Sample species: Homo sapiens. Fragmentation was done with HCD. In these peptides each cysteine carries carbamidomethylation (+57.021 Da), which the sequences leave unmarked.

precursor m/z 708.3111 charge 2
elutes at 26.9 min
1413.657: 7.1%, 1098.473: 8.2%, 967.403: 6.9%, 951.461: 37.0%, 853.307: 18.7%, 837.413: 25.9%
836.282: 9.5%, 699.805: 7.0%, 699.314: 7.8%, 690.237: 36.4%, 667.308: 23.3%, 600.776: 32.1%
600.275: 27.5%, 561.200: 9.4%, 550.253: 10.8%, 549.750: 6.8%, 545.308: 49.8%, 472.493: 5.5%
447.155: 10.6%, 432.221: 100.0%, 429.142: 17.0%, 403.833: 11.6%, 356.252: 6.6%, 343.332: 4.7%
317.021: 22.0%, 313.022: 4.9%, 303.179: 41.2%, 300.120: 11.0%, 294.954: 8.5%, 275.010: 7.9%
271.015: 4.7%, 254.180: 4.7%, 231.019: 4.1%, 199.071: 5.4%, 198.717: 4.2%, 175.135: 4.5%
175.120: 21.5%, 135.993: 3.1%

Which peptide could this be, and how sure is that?
ESTM[+15.9949]NEYIEQR
Posterior probability: 99%
Also possible: none found

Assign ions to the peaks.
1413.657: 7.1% ?, 1098.473: 8.2% ?, 967.403: 6.9% ?, 951.461: 37.0% y7, 853.307: 18.7% b7-H2O, 837.413: 25.9% y6
836.282: 9.5% ?, 699.805: 7.0% p-NH3 2+, 699.314: 7.8% ?, 690.237: 36.4% b6-H2O, 667.308: 23.3% ?, 600.776: 32.1% y9 2+ 13C
600.275: 27.5% y9 2+, 561.200: 9.4% b5-H2O, 550.253: 10.8% ?, 549.750: 6.8% y8 2+, 545.308: 49.8% y4, 472.493: 5.5% ?
447.155: 10.6% b4-H2O, 432.221: 100.0% y3, 429.142: 17.0% ?, 403.833: 11.6% ?, 356.252: 6.6% ?, 343.332: 4.7% ?
317.021: 22.0% ?, 313.022: 4.9% ?, 303.179: 41.2% y2, 300.120: 11.0% b3-H2O, 294.954: 8.5% ?, 275.010: 7.9% ?
271.015: 4.7% ?, 254.180: 4.7% ?, 231.019: 4.1% ?, 199.071: 5.4% b2-H2O, 198.717: 4.2% ?, 175.135: 4.5% ?
175.120: 21.5% y1, 135.993: 3.1% ?

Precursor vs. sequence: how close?
The deviation from the calculated m/z of 708.3090 is +3.0 ppm.